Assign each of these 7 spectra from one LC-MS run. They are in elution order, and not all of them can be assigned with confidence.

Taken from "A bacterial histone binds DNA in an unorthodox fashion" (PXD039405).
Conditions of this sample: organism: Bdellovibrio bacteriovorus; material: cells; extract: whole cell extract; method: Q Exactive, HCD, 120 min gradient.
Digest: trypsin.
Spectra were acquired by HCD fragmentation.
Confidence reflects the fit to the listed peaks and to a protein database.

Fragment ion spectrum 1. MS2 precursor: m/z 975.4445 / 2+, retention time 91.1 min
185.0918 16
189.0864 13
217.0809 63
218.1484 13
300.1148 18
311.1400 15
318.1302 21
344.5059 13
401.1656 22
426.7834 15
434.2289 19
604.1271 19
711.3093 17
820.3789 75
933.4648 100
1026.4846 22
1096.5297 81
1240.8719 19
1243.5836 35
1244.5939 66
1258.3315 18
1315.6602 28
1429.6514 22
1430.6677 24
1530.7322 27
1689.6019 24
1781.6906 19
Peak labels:
218.1484	y2 +AK
434.2289	y4 +TD
820.3789	y8
933.4648	y9 +L
1096.5297	y10 +Y
1243.5836	y11 +F
1429.6514	y13 +DA
1530.7322	y14 +T
217.0809	b2 +SE
318.1302	b3 +T
300.1148	b3-H2O
401.1656	b4-H2O
189.0864	a2
311.1400	int FY
1244.5939	y11 13C
Peptide: SETTTDAFYLGNNTTDAK picked at isotope +1 [firm]
Calculated mass: 1947.8698 Da | Species: Bdellovibrio bacteriovorus | Order taken from the database: S1-E2, D6-A7, G11-T14, T15-D16, A17-K18

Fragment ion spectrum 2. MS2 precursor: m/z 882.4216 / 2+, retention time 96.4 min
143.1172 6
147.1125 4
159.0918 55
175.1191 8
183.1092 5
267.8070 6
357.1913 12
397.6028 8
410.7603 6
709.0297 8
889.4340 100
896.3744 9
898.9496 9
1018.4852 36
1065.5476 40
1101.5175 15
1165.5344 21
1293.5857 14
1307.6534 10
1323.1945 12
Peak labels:
175.1191	y1 +R
889.4340	y9
1018.4852	y10 +E
1165.5344	y11 +M[Oxidation]
1293.5857	y12 +Q
357.1913	b3 +GLW
1101.5175	y11-CH4SO
143.1172	a2
159.0918	Imm-W
Peptide: GLWLQM[Oxidation]EPGATASTER picked at isotope +1 [good]
Calculated mass: 1761.8356 Da | Species: Bdellovibrio bacteriovorus | Order taken from the database: G1-W3, P8-E15

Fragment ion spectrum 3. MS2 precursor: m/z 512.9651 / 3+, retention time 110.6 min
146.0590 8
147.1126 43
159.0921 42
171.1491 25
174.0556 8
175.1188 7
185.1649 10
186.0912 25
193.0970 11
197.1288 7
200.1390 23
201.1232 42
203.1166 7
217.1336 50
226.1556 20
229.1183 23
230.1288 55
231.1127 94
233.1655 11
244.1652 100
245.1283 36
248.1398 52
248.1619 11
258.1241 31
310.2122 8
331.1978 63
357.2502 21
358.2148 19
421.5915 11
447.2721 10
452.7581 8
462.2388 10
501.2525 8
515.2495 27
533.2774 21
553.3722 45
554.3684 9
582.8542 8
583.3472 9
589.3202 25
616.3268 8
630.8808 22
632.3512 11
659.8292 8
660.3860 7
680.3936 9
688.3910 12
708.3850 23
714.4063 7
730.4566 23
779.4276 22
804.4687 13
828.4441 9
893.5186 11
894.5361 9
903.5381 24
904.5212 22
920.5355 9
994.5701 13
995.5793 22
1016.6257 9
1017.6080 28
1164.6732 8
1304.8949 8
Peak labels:
147.1126	y1 +K
244.1652	y2 +P
357.2502	y3 +L
553.3722	y5 +PV
804.4687	y7 +NH
903.5381	y8 +V
1016.6257	y9 +L
630.8808	y11++ +PF
226.1556	y2-H2O
258.1241	b2-H2O
714.4063	b6-H2O
828.4441	b7-H2O
248.1398	a2
310.2122	int PVL
358.2148	int PFL
447.2721	int HPVL
708.3850	int PFLVNH
Peptide: QFPFLVNHPVLPK picked at isotope +1 [firm]
Calculated mass: 1534.8660 Da | Species: Bdellovibrio bacteriovorus | Order taken from the database: Q1-F2, P3-F4, N7-H8, P9-V10

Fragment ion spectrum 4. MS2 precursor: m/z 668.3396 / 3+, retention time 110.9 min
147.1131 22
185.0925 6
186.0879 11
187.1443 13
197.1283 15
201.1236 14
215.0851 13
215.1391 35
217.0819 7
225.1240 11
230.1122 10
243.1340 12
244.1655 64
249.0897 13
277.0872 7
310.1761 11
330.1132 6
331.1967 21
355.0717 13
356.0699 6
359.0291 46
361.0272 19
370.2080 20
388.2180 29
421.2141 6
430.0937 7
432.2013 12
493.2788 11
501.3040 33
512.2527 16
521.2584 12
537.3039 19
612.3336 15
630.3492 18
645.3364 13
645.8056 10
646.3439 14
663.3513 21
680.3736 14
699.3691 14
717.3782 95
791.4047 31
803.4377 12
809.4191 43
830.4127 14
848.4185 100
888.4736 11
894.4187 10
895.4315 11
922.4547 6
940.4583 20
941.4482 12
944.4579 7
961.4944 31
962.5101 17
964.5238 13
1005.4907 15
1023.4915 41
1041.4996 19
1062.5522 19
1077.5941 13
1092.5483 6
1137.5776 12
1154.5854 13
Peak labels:
147.1131	y1 +K
244.1655	y2 +P
331.1967	y3 +S
388.2180	y4 +G
501.3040	y5 +I
630.3492	y6 +E
717.3782	y7 +S
848.4185	y8 +M
961.4944	y9 +L
1062.5522	y10 +T
243.1340	b2 +EL
493.2788	b4 +LH
809.4191	b7 +STQ
940.4583	b8 +M
1041.4996	b9 +T
521.2584	b9++
1154.5854	b10 +L
370.2080	y4-H2O
612.3336	y6-H2O
699.3691	y7-H2O
830.4127	y8-H2O
225.1240	b2-H2O
663.3513	b6-H2O
791.4047	b7-H2O
922.4547	b8-H2O
1023.4915	b9-H2O
512.2527	b9-H2O++
1137.5776	b10-NH3
215.1391	a2
185.0925	int SP
217.0819	int SE
230.1122	int TQ
Peptide: ELLHSTQMTLMSEIGSPK picked at isotope +1 [firm]
Calculated mass: 2000.9911 Da | Order taken from the database: E1-L2, L3-H4, S5-Q7

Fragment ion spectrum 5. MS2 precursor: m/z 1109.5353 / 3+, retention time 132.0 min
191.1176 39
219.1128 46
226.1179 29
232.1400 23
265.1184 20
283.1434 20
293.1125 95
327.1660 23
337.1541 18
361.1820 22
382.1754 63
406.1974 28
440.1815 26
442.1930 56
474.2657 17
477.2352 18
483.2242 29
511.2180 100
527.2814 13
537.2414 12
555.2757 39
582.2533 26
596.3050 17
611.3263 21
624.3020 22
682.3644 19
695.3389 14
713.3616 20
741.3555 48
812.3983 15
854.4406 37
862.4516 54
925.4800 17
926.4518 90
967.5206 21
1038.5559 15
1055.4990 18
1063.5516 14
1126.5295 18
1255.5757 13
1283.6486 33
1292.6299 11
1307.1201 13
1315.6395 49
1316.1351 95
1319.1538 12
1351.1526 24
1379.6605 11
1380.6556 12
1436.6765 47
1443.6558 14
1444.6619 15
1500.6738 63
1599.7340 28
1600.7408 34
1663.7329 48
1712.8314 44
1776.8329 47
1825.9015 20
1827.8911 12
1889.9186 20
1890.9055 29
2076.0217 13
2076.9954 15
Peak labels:
232.1400	y2 +GR
361.1820	y3 +E
474.2657	y4 +I
611.3263	y5 +H
682.3644	y6 +A
926.4518	y8 +PM[Oxidation]
1055.4990	y9 +E
1126.5295	y10 +A
1255.5757	y11 +E
1443.6558	y13 +ST
1500.6738	y14 +G
1663.7329	y15 +Y
1776.8329	y16 +L
1889.9186	y17 +I
1315.6395	y23++
1351.1526	y24++ +A
219.1128	b2 +AF
382.1754	b3 +Y
511.2180	b4 +E
624.3020	b5 +I
695.3389	b6 +A
406.1974	y7-H2O++
862.4516	y8-CH4SO
1292.6299	y12-CH4SO
1379.6605	y13-CH4SO
1436.6765	y14-CH4SO
1599.7340	y15-CH4SO
1712.8314	y16-CH4SO
1825.9015	y17-CH4SO
1307.1201	y23-NH3++
1319.1538	y24-CH4SO++
191.1176	a2
483.2242	a4
596.3050	a5
226.1179	int PQ
265.1184	int YE-CO
293.1125	int YE
327.1660	int PQT
440.1815	int FYE
442.1930	int PQTD
477.2352	int YEIA
555.2757	int PQTDL
741.3555	int PQTDLW
1316.1351	y23++ 13C
1380.6556	y13-CH4SO 13C
1444.6619	y13 13C
1600.7408	y15-CH4SO 13C
Peptide: AFYEIAPQTDLWILYGSTEAEPM[Oxidation]AHIEGR picked at isotope +2 [firm]
Calculated mass: 3323.5809 Da | Species: Bdellovibrio bacteriovorus | Order taken from the database: A1-F2, P7-W12, S17-T18, P22-M23, G28-R29

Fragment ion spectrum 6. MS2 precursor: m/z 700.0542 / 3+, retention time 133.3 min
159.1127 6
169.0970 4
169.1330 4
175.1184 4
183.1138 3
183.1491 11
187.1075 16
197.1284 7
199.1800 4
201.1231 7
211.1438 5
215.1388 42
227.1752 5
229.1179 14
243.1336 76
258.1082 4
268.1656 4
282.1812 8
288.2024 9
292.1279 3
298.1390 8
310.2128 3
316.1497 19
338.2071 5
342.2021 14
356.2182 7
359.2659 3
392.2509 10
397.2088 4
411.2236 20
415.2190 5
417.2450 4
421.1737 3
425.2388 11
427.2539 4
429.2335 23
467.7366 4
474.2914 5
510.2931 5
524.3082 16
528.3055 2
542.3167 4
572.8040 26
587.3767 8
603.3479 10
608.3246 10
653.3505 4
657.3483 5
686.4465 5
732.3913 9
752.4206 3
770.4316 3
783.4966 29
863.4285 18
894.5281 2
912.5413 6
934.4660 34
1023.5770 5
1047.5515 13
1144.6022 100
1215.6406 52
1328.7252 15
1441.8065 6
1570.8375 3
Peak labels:
175.1184	y1 +R
288.2024	y2 +L
417.2450	y3 +E
603.3479	y4 +K[Carboxymethyl]
732.3913	y5 +E
863.4285	y6 +M
934.4660	y7 +A
467.7366	y7++
1047.5515	y8 +I
1144.6022	y9 +P
572.8040	y9++
1215.6406	y10 +A
608.3246	y10++
1328.7252	y11 +I
1441.8065	y12 +L
1570.8375	y13 +E
243.1336	b2 +IE
342.2021	b3 +V
429.2335	b4 +S
528.3055	b5 +V
657.3483	b6 +E
770.4316	b7 +L
411.2236	b4-H2O
510.2931	b5-H2O
752.4206	b7-H2O
215.1388	a2
159.1127	int VS-CO
169.0970	int AP
183.1491	int PI-CO
187.1075	int VS
199.1800	int LI-CO
201.1231	int EV-CO
211.1438	int PI
227.1752	int LI
229.1179	int EV
282.1812	int IAP
298.1390	int EK[Carboxymethyl]-H2O
316.1497	int EK[Carboxymethyl]
338.2071	int ELI-H2O
356.2182	int ELI
415.2190	int EVSV
427.2539	int ELIA
Peptide: IEVSVELIAPIAMEK[Carboxymethyl]ELR [fair]

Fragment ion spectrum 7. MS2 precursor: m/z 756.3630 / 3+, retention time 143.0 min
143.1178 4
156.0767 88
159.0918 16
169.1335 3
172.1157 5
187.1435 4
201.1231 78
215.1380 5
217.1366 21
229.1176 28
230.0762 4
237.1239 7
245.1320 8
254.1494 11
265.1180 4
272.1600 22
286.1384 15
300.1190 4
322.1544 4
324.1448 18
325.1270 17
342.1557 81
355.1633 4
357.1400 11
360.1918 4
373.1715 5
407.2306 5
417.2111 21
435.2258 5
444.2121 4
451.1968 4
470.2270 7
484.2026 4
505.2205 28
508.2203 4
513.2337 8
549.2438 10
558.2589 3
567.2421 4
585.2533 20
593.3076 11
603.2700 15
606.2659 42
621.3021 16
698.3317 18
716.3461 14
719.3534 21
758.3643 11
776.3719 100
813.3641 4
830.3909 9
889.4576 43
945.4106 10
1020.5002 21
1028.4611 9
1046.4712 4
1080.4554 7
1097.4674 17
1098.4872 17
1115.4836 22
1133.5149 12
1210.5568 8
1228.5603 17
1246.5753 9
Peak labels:
156.0767	y1 +H
342.1557	y2 +W
505.2205	y3 +Y
606.2659	y4 +T
719.3534	y5 +I
776.3719	y6 +G
889.4576	y7 +I
1020.5002	y8 +M
229.1176	b2 +DL
286.1384	b3 +G
373.1715	b4 +S
603.2700	b6 +ET
716.3461	b7 +I
830.3909	b8 +N
945.4106	b9 +D
1046.4712	b10 +T
1246.5753	b12 +SL
324.1448	y2-H2O
758.3643	y6-H2O
355.1633	b4-H2O
484.2026	b5-H2O
585.2533	b6-H2O
698.3317	b7-H2O
813.3641	b8-NH3
1028.4611	b10-H2O
1115.4836	b11-H2O
1228.5603	b12-H2O
201.1231	a2
187.1435	int TI-CO
215.1380	int TI
217.1366	int LM-CO
230.0762	int ND
237.1239	int TY-CO
245.1320	int LM
254.1494	int GIT-H2O
265.1180	int TY
272.1600	int GIT
435.2258	int GITY
444.2121	int TIND
451.1968	int TYW
159.0918	Imm-W
Peptide: DLGSETINDTSLMIGITYWH picked at isotope +1 [good]
Calculated mass: 2265.0623 Da | Order taken from the database: D1-L2, E5-T6, S11-L12